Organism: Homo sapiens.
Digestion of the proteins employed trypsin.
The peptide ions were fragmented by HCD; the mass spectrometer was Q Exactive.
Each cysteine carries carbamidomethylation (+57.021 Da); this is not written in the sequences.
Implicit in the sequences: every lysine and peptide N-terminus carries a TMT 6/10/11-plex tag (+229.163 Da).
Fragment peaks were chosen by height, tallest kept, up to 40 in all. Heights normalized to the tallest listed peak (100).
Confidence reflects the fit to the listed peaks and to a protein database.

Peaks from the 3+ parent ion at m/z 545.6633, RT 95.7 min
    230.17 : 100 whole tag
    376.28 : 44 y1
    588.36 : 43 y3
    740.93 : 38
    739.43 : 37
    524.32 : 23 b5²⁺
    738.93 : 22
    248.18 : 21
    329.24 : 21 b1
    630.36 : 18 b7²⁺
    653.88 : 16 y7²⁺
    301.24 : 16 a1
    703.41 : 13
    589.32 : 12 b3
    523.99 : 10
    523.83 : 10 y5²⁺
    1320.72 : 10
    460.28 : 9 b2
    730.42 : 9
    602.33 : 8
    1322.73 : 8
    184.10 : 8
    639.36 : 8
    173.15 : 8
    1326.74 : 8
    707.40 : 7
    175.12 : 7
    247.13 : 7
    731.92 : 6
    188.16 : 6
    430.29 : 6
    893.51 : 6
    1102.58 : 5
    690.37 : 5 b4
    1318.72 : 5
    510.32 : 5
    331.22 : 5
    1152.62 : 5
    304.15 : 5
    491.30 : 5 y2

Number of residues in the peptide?
8 residues long.

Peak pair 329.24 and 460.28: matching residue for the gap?
With a residue mass of 131.04, methionine (M) matches the gap of 131.04.

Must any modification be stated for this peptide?
The answer is no.

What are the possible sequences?
VMETKPDK (firm)

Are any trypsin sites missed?
It has none.

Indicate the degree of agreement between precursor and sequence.
Theory gives m/z 545.6633; the error is then -0.1 ppm.